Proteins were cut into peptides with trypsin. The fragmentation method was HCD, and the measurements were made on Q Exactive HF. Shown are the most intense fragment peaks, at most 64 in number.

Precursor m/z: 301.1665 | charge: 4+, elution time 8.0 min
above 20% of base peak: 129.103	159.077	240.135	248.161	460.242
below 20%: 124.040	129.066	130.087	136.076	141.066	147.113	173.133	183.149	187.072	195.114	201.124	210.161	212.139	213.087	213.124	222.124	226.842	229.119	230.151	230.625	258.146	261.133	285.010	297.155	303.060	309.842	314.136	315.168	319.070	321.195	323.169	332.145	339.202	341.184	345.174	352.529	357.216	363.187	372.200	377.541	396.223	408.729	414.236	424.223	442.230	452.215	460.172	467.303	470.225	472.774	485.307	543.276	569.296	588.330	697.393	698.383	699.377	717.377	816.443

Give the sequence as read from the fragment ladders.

The uncharged mass of the precursor at m/z 301.1665 (4+) is 1200.637 Da.

Reading the y ions from the C-terminus, with water plus a proton (19.018) as the start:
y1 147.113: +128.095 = K
y2 248.161: +101.048 = T
y3 363.187: +115.026 = D
y4 460.242: +97.055 = P
y5 588.330: +128.088 = K
y6 717.377: +129.047 = E
y7 816.443: +99.066 = V
Step from the last y ion to MH+: 385.20 = an open gap

These singly charged ions give only part of the sequence: [gap 385.20]VEKPDTK.

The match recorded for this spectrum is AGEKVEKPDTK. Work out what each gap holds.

AGEK weighs 385.196, for the gap of 385.20.
Its calculated mass is 1200.635 Da, and the precursor gives 1200.637.

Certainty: 0.99
Assignments:
b2 129.066
y1-H2O 129.103
y1-NH3 130.087
y1 147.113
y2-H2O 230.151
y4++ 230.625
y2 248.161
int(GEK-H2O) 297.155
int(PDT) 314.136
int(GEK) 315.168
int(EKV-H2O) 339.202
int(KPD) 341.184
y3-H2O 345.174
int(EKV) 357.216
y3 363.187
y10+++ 377.541
y7++ 408.729
int(GEKV) 414.236
y4-H2O 442.230
y4 460.242
int(EKPD) 470.225
y8++ 472.774
int(KVEK) 485.307
y5 588.330
y6-H2O 699.377
y6 717.377
y7 816.443